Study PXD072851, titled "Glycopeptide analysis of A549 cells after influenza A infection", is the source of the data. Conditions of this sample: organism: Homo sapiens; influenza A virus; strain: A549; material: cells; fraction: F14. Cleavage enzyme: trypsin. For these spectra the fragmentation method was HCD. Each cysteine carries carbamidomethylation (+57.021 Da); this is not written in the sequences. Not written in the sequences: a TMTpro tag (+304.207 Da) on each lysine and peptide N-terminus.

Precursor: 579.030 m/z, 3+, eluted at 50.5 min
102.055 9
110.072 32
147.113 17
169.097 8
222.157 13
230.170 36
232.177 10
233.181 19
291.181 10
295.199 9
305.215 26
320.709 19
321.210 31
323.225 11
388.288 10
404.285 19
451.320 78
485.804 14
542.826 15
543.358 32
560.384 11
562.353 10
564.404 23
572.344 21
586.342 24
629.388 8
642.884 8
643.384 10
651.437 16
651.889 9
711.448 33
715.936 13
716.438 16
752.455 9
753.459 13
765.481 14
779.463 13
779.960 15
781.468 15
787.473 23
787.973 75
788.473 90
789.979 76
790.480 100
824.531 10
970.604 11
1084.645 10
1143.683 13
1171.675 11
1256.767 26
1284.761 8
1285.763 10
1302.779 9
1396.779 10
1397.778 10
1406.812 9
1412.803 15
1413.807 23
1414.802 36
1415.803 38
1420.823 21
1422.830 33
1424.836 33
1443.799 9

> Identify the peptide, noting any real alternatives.
VRPALENSLK - confident, 99%

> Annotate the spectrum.
451.320 [y1]; 711.448 [b4-NH3]; 543.358 [b2-NH3]; 305.215 [whole tag]; 1256.767 [a9]; 586.342 [b8++]; 564.404 [y2]; 404.285 [b1]; 320.709 [b3-NH3++]; 651.437 [y3]; 542.826 [b7++]; 485.804 [b6++]; 765.481 [y4]; 1143.683 [a8]; 1171.675 [b8]; 970.604 [b6]; 560.384 [b2]; 1285.763 [b9 13C]; 643.384 [b9++ 13C]; 1084.645 [b7]; 824.531 [b5-NH3]; 102.055 [imm E]; 642.884 [b9++]; 1284.761 [b9]

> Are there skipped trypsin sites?
Zero missed sites.

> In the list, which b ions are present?
b1, b2, b6, b7, b8 and b9.

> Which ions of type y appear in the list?
y1, y2, y3 and y4.